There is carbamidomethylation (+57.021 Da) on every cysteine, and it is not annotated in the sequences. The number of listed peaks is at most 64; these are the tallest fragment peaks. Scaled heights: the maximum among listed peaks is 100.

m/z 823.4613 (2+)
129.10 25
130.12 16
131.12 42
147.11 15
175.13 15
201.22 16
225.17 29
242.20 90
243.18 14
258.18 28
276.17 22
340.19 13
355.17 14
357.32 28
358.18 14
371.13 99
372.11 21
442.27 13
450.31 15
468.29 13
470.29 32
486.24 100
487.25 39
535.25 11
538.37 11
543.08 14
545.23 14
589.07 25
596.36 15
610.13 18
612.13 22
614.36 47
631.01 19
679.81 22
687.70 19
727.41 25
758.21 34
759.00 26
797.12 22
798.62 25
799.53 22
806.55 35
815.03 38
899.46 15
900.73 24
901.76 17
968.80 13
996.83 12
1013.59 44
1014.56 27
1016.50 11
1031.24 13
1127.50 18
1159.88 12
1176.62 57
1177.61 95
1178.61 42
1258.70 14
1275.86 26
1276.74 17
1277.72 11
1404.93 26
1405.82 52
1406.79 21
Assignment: LQEVYNTAIKPLEK
Probability correct: 99%
Modifications: none
Calculated mass: 1644.9087 Da
Intensity explained: 49%
Bond coverage: 11 of 13
Protein's organism: Danio rerio
Residues whose order the peaks leave open: L1-Q2, P11-L12
Interpreted peaks:
m/z 147.11: y(1)
m/z 276.17: y(2)
m/z 486.24: y(4)
m/z 614.36: y(5)
m/z 727.41: y(6)
m/z 798.62: y(7)
m/z 899.46: y(8)
m/z 450.31: y(8)^2+
m/z 1013.59: y(9)
m/z 1176.62: y(10)
m/z 589.07: y(10)^2+
m/z 1275.86: y(11)
m/z 242.20: b(2)
m/z 371.13: b(3)
m/z 470.29: b(4)
m/z 129.10: y(1)-H2O
m/z 258.18: y(2)-H2O
m/z 468.29: y(4)-H2O
m/z 596.36: y(5)-H2O
m/z 1258.70: y(11)-NH3
m/z 225.17: b(2)-NH3
m/z 442.27: a(4)
m/z 372.11: b(3) isotope
m/z 487.25: y(4) isotope
m/z 1276.74: y(11) isotope

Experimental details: Material from Danio rerio was analysed. Sample conditions: material: extracellular vesicles. Proteolysis: trypsin. Peptides were fragmented with HCD and the spectra were recorded on LTQ Orbitrap. Low-resolution MS/MS; allow 0.5 m/z on fragment masses.